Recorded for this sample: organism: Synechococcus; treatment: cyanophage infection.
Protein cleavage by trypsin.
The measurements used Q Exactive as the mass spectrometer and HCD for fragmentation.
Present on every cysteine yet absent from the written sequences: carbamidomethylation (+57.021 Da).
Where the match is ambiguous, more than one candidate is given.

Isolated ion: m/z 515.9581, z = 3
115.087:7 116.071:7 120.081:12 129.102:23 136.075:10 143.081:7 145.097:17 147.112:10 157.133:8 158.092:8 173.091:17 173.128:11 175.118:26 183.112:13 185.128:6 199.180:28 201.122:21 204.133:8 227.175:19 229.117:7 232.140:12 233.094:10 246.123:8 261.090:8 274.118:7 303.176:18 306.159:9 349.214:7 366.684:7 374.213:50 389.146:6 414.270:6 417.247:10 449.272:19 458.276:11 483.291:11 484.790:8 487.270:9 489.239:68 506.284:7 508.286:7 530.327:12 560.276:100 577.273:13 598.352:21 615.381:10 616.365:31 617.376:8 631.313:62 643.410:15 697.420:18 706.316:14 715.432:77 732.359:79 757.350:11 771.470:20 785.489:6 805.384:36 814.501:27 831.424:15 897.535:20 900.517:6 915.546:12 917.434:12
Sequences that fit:
1. KSVVTTVVTAADAAGR, 99%
Calculated mass: 1544.8522 Da
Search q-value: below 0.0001
Neutral mass: 1544.852 Da
Order not fixed by the main ion series: K1-V4
Ions assigned: 560.276 y6; 732.359 y8; 715.432 b7; 489.239 y5; 631.313 y7; 374.213 y4; 616.365 b6; 814.501 b8; 175.118 y1; 201.122 int. VT; 598.352 b6-H2O; 897.535 b9-H2O; 449.272 b9-H2O 2+; 303.176 y3; 697.420 b7-H2O; 173.091 int. TA; 145.097 int. TA-CO; 831.424 y9; 183.112 int. VT-H2O; 915.546 b9; 232.140 y2; 458.276 b9 2+; 173.128 int. VT-CO; 484.790 b10-H2O 2+; 158.092 y1-NH3; 349.214 b7-H2O 2+; 143.081 int. AA; 366.684 y8 2+; 115.087 int. AA-CO; 414.270 b4